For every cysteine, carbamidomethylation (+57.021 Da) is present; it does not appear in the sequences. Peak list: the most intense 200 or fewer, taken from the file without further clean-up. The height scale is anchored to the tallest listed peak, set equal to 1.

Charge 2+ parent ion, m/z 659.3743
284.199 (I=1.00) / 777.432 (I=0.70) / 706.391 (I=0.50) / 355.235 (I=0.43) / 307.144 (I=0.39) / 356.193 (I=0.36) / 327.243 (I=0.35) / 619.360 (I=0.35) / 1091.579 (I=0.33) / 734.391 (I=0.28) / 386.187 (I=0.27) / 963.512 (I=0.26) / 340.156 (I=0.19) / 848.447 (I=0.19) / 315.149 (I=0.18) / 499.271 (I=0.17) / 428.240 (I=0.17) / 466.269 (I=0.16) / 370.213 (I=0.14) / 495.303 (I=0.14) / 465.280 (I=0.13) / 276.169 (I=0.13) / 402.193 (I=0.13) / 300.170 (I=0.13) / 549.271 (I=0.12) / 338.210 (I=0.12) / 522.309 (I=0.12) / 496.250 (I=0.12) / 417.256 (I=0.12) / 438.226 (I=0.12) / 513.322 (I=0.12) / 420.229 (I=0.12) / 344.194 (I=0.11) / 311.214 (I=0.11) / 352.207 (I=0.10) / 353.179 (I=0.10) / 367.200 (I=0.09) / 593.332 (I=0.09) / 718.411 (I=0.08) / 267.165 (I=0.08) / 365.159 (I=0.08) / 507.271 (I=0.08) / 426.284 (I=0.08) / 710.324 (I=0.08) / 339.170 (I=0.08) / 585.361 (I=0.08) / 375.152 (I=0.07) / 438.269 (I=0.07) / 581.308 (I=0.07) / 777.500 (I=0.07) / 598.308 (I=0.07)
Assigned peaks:
  284.199 b3+
  777.432 y7+
  706.391 y6+
  355.235 b4+
  327.243 a4+
  619.360 y5+
  1091.579 y10+
  386.187 int(GAWA)
  963.512 y8+
  315.149 int(GAW)
  276.169 y2+
  522.309 y4+
Sequence: LLGAWASPFVTR (confident)
PTMs: none; Elemental formula: C63H96N16O15; Calculated mass: 1316.7241 Da; Precursor error: +7.5 ppm; Matched intensity: 48%; Order not shown by the fragments: F9-V10, T11-R12

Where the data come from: The sample originates from Hordeum vulgare. The sample: strain: Morex. Digestion of the proteins employed trypsin. Spectra were acquired on maXis.